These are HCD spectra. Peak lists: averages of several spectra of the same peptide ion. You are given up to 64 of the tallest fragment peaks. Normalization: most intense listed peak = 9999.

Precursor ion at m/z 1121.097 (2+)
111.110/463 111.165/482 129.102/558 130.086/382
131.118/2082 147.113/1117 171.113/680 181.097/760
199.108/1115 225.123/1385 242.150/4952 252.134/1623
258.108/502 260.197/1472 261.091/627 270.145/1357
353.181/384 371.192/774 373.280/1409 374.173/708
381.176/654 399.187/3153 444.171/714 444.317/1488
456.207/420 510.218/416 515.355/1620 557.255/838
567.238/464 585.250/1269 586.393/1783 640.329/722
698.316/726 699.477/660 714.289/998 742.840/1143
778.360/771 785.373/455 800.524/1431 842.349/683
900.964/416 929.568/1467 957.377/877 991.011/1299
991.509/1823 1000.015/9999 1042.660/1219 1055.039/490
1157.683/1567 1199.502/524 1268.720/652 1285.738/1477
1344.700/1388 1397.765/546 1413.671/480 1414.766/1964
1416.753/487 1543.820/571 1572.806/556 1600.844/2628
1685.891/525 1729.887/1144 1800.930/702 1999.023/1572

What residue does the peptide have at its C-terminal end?
Lysine, symbol K.

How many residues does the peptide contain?
Number of residues: 21.

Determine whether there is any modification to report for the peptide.
Yes - oxidation on L10.

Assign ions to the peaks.
147.113: y1 +K, 260.197: y2 +L, 373.280: y3 +L, 444.317: y4 +A, 515.355: y5 +A, 586.393: y6 +A, 699.477: y7 +L, 800.524: y8 +T, 929.568: y9 +E, 1157.683: y11 +DL, 242.150: b2 +IQ, 640.329: b6, 129.102: y1-H2O, 130.086: y1-NH3, 225.123: b2-NH3, 252.134: internal PTA-H2O, 258.108: internal AEG, 270.145: internal PTA, 399.187: internal PTAE, 456.207: internal PTAEG, 585.250: internal PTAEGE

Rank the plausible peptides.
#1 IQPTAEGEEL[+15.9949]DLETLAAALLK, 99%

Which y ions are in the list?
y1, y2, y3, y4, y5, y6, y7, y8, y9 and y11.

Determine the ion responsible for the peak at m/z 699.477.
m/z 699.477 represents y7, namely the last 7 residues (LAAALLK), charge 1+.